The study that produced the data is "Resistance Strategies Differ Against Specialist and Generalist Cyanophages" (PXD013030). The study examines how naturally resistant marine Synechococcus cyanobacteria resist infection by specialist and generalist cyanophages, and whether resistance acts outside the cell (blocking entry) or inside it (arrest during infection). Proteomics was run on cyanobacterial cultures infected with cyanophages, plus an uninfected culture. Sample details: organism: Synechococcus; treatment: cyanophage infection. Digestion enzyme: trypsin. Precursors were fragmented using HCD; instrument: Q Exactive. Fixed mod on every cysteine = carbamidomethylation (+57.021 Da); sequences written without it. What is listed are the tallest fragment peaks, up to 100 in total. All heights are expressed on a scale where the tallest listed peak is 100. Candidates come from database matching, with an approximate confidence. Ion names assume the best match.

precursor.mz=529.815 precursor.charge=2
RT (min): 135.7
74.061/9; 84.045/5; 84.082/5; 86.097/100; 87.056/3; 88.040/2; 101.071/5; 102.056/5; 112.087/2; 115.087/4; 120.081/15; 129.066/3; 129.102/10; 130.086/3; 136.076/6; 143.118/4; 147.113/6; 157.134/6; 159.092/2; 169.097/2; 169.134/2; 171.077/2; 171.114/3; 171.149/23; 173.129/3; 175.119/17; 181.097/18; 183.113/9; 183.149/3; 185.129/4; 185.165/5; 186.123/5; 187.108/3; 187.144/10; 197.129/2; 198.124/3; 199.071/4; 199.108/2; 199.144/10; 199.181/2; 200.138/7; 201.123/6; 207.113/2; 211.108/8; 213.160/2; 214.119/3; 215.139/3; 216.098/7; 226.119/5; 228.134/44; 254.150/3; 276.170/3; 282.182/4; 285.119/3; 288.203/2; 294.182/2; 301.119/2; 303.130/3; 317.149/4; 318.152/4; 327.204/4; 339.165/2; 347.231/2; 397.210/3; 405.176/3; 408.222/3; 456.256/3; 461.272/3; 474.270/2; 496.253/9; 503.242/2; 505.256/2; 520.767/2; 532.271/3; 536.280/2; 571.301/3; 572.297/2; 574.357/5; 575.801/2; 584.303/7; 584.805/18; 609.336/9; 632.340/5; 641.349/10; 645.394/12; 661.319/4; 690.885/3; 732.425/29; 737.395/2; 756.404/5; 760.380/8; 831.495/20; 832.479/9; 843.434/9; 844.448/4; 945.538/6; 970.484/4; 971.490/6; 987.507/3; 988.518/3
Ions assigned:
m/z 147.113: y1
m/z 347.231: y3
m/z 461.272: y4
m/z 574.357: y5
m/z 645.394: y6
m/z 732.425: y7
m/z 831.495: y8
m/z 945.538: y9
m/z 228.134: b2
m/z 327.204: b3
m/z 129.102: y1-H2O
m/z 130.086: y1-NH3
m/z 211.108: b2-NH3
m/z 397.210: b4-NH3
m/z 200.138: a2
m/z 84.082: imm(K-NH3)
m/z 86.097: imm(L/I)
m/z 87.056: imm(N)
Assignment: LNVSALNSLK - 0.99
Modifications: none
Chemical formula: C46H83N13O15
Theoretical neutral mass: 1057.6132 Da
Backbone bonds with an ion: 8 of 9
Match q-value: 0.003
Precursor neutral mass: 1057.615 Da
Termini: one end was not made by the enzyme